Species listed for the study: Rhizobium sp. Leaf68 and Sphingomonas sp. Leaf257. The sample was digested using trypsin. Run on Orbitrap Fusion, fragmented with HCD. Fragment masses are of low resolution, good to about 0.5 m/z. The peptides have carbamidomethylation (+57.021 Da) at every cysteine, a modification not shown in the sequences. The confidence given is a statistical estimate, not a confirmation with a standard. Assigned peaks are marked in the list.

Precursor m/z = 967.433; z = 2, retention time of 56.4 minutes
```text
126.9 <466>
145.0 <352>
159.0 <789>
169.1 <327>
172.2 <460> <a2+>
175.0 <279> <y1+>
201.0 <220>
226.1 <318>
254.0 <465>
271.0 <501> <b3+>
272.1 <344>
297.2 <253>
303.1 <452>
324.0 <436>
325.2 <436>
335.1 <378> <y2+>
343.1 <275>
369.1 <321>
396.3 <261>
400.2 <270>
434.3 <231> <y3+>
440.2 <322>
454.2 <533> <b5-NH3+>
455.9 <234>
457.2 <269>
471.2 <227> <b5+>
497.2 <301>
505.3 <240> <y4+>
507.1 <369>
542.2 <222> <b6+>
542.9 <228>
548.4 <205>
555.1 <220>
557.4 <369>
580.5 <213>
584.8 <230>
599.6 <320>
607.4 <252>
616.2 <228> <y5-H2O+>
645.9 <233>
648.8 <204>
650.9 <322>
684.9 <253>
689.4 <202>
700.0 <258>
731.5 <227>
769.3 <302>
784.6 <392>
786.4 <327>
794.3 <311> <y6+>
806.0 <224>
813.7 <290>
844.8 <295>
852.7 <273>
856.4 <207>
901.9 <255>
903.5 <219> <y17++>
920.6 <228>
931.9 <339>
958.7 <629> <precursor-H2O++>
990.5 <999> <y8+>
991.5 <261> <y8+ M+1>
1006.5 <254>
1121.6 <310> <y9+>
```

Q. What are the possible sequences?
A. QAAAEAGVDMPVCEAVCR (99%)